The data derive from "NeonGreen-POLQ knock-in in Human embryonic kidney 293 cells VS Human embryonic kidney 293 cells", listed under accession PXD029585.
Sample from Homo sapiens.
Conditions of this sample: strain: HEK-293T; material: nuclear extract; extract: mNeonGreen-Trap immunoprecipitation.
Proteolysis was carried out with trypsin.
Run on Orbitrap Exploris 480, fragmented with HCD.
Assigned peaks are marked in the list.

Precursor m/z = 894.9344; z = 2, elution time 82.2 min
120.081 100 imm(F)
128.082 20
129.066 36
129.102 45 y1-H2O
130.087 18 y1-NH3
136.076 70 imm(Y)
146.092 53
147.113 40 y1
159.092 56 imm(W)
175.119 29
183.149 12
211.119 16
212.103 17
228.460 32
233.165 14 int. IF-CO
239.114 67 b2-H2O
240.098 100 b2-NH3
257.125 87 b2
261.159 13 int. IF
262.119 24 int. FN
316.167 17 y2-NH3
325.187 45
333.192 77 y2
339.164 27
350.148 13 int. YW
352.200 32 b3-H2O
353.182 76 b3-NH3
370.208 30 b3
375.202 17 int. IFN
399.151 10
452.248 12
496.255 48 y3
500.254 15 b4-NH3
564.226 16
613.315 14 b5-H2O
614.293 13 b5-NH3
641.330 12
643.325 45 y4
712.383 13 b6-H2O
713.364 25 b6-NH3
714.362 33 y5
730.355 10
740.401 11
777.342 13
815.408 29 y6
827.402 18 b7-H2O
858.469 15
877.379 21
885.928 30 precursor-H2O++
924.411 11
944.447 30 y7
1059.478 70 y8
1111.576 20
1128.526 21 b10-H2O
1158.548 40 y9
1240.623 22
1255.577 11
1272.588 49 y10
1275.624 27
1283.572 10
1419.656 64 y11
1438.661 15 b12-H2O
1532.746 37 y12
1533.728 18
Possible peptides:
1. QQIFNVDETAFYWK: 99%
Modifications: none; Mass error: +1.3 ppm; Explained intensity: 74%; Bond coverage: 12 of 13; Residues the ladder does not order: none